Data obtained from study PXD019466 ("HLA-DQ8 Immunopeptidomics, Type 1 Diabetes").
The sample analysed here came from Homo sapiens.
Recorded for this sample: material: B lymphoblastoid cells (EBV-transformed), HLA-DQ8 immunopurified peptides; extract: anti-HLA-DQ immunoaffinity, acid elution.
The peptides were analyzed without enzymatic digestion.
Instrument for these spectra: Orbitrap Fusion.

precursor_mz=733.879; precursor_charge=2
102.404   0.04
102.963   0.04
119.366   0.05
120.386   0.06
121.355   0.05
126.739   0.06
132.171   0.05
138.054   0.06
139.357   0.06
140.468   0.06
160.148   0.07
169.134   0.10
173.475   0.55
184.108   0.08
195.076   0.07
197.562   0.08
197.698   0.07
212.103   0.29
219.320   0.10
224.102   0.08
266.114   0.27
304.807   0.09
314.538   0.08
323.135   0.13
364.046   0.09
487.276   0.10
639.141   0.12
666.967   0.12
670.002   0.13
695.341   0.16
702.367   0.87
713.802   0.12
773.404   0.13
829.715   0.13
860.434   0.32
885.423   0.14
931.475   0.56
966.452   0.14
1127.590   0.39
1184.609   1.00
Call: NPAGPVASAPELESK
Estimated probability: 0.99
Calculated monoisotopic mass: 1465.7413 Da | Share of listed intensity explained: 58% | Backbone bonds with an ion: 7 of 14 | Taxon: Homo sapiens | Observed mass: 1465.743 Da
Marked peaks: [(1184.61, "y12"), (702.37, "y6"), (931.48, "y9"), (1127.59, "y11"), (860.43, "y8"), (212.10, "b2"), (266.11, "b3-NH3"), (323.14, "b4-NH3"), (773.40, "y7"), (184.11, "a2"), (195.08, "b2-NH3")]